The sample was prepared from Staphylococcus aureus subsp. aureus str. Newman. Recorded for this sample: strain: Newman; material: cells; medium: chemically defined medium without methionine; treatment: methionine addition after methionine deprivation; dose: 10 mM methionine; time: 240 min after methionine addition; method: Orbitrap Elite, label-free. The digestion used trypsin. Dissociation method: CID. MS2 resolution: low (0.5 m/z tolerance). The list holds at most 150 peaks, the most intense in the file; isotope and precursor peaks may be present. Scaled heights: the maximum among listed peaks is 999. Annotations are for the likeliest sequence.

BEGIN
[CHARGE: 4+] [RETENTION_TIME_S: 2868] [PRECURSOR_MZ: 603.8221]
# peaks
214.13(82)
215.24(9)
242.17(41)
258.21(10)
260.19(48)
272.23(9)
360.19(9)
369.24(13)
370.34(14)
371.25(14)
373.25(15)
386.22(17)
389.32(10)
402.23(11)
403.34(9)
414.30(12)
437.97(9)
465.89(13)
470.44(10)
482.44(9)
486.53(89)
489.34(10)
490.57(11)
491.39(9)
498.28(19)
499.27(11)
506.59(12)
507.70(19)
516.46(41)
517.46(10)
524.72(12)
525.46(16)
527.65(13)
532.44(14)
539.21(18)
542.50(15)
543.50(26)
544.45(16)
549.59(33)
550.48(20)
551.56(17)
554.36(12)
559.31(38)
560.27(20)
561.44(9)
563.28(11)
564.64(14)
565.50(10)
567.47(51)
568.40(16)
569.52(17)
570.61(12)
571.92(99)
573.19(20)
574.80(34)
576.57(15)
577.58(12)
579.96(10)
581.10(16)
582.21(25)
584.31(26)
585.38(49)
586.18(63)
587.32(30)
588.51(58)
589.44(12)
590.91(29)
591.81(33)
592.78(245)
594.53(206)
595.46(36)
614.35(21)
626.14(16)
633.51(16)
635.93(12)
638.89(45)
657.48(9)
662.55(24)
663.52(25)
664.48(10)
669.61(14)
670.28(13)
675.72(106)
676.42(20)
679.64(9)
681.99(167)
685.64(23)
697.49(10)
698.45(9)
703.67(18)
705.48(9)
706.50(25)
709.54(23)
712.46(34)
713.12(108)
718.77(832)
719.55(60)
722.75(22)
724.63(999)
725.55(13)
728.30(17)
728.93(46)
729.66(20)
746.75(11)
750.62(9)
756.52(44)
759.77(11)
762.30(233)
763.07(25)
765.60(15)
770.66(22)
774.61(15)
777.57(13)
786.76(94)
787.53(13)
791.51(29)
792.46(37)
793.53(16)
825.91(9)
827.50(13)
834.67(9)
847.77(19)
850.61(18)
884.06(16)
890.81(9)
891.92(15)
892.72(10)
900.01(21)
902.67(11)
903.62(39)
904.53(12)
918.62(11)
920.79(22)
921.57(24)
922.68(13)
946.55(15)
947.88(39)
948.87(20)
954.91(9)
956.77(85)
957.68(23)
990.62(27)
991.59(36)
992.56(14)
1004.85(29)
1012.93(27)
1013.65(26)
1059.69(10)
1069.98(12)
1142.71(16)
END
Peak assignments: y(2) +IK 260.19; y(13)++ 728.93; y(13)+++ 486.53; y(14)++ +D 786.76; y(16)++ +VK 900.01; y(18)+++ +ED 681.99; y(19)+++ +Q 724.63; y(20)+++ +L 762.30; b(19)+++ 718.77; a(2) 214.13; b(10)++ or y(10)++ 571.92; b(16)+++ or y(16)-H2O+++ 594.53
Shortlist:
1) (+57.02)-ALQEDVKDGEKPVNLSKDEIK | 0.80
2) anything else | 0.20
Precursor neutral mass: 2411.259 Da